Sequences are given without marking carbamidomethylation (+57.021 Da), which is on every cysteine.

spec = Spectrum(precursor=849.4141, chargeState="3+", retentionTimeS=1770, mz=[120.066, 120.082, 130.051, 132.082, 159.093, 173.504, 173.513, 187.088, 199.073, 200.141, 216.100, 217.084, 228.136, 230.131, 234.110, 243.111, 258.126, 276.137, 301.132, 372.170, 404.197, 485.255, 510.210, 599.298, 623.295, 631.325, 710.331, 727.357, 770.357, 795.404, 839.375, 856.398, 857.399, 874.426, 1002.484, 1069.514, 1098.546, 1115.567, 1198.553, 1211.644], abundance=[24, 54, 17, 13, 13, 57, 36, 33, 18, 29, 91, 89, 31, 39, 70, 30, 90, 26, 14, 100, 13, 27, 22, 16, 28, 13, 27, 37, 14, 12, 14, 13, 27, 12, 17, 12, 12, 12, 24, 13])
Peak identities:
y1: 120.07
imm F: 120.08
imm W: 159.09
NL-CO internal: 200.14
y2-H2O: 216.10
y2-NH3: 217.08
NL internal: 228.14
a2: 230.13
y2: 234.11
NQ internal: 243.11
b2: 258.13
QF internal: 276.14
WN internal: 301.13
b3: 372.17
QFQ internal: 404.20
b4: 485.26
b5: 599.30
b6-NH3: 710.33
b6: 727.36
y8-NH3: 839.38
y8: 856.40
b7-NH3: 857.40
b7: 874.43
b8: 1002.48
b9-NH3: 1098.55
b9: 1115.57
Match: AWNLNQFQIEADFIGHNSNINT - 0.99
Chemical formula: C113H164N32O36 | Calculated mass: 2545.1986 Da | Precursor mass error: +8.6 ppm | Matched intensity: 75% | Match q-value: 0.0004 | Source protein: Small ribosomal subunit protein RACK1 (ASC1, P38011) | Protein positions: 180-201 | Cleavage: one end was not made by the enzyme

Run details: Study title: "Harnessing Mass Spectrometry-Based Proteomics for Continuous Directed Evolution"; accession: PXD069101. Derived from Saccharomyces cerevisiae. Conditions of this sample: method: nano C18 LC, Orbitrap Fusion DDA, label-free. Enzymatic digestion was performed using trypsin. Acquired with HCD fragmentation.